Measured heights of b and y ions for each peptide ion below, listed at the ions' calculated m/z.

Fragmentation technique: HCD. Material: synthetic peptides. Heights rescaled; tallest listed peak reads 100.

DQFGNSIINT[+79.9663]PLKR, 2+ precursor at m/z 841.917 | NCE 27
175.119 48 y1
244.093 73 b2
303.214 13 y2
391.161 16 b3
513.351 99 y4
646.840 17 y11(2+)
649.258 19 b6
694.365 13 y5
720.374 55 y12(2+)
784.403 100 y13(2+)
808.408 36 y6
921.492 66 y7
1034.576 26 y8
1121.608 30 y9
1235.651 10 y10
1292.672 29 y11

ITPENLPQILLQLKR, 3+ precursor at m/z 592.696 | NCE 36
175.119 15 y1
215.139 23 b2
303.214 6 y2
329.224 7 y5(2+)
385.766 5 y6(2+)
416.298 12 y3
442.308 2 y7(2+)
506.337 2 y8(2+)
544.357 32 y4
554.864 43 y9(2+)
555.277 2 b5
611.406 4 y10(2+)
657.441 53 y5
668.427 4 y11(2+)
732.948 4 y12(2+)
770.525 50 y6
781.475 8 y13(2+)
883.609 27 y7
1011.667 11 y8
1108.720 100 y9
1221.804 4 y10
1335.847 6 y11
1464.890 2 y12

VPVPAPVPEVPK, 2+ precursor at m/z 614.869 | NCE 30
147.113 1 y1
197.128 71 b2
244.166 21 y2
296.197 28 b3
343.234 3 y3
383.229 18 y7(2+)
393.250 2 b4
418.747 2 y8(2+)
464.287 5 b5
467.274 44 y9(2+)
516.808 5 y10(2+)
561.340 1 b6
565.334 3 y11(2+)
569.329 23 y5
660.408 3 b7
668.398 1 y6
765.451 34 y7
836.488 7 y8
886.503 4 b9
933.540 100 y9
985.572 8 b10
1032.609 12 y10
1129.662 2 y11

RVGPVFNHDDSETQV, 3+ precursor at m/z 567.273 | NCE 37
118.086 27 y1
205.629 1 b4(2+)
246.145 7 y2
256.177 4 b2
313.198 16 b3
410.251 2 b4
454.248 17 b8(2+)
509.319 29 b5
511.762 51 b9(2+)
569.275 100 b10(2+)
612.791 62 b11(2+)
656.388 19 b6
677.313 36 b12(2+)
727.837 7 b13(2+)
770.431 39 b7
791.866 2 b14(2+)
907.490 8 b8
1022.517 4 b9
1137.544 3 b10

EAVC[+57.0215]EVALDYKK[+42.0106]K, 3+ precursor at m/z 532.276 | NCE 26
147.113 1 y1
201.087 6 b2
300.155 2 b3
304.692 6 y4(2+)
317.218 2 y2
362.205 2 y5(2+)
418.747 4 y6(2+)
445.313 1 y3
454.266 15 y7(2+)
460.186 2 b4
503.800 20 y8(2+)
568.322 34 y9(2+)
608.377 4 y4
648.337 100 y10(2+)
688.297 2 b6
697.871 29 y11(2+)
723.404 7 y5
733.390 4 y12(2+)
836.488 6 y6
907.525 9 y7
1006.593 4 y8
1135.636 1 y9

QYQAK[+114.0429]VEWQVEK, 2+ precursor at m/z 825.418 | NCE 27
147.113 23 y1
276.155 42 y2
292.129 28 b2
375.224 26 y3
420.188 18 b3
491.225 17 b4
503.282 27 y4
615.828 23 y9(2+)
689.362 53 y5
761.388 24 y11(2+)
818.404 85 y6
917.473 100 y7
1159.611 49 y8
1230.648 74 y9
1358.706 33 y10